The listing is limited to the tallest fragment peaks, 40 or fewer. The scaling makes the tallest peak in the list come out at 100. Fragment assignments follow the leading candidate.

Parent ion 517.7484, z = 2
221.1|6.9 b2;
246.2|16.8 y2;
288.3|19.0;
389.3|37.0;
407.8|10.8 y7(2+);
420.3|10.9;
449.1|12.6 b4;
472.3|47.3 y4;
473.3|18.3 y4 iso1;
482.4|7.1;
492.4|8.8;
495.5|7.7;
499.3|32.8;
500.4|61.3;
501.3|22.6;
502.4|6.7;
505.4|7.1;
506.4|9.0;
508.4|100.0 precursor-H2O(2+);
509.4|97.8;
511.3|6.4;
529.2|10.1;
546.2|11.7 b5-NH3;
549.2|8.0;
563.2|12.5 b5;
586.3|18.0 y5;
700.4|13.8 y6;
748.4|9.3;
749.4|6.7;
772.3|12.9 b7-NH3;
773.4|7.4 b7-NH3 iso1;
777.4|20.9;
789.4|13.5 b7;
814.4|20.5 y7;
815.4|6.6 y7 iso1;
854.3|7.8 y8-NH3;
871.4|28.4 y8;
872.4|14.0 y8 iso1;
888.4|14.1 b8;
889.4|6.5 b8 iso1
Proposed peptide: YGNNNPEVK [confident]
Modified residues: none | Elemental formula: C44H67N13O16 | Monoisotopic mass: 1033.4829 Da | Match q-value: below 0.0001 | Measured neutral mass: 1033.482 Da

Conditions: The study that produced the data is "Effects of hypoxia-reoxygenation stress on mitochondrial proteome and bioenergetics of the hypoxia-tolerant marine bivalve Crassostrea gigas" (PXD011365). Sample from Magallana gigas. Sample conditions: material: gill mitochondria; extract: phosphoprotein-enriched mitochondrial proteins. Proteins were subjected to digestion with trypsin. Fragment masses are of low resolution, good to about 0.5 m/z.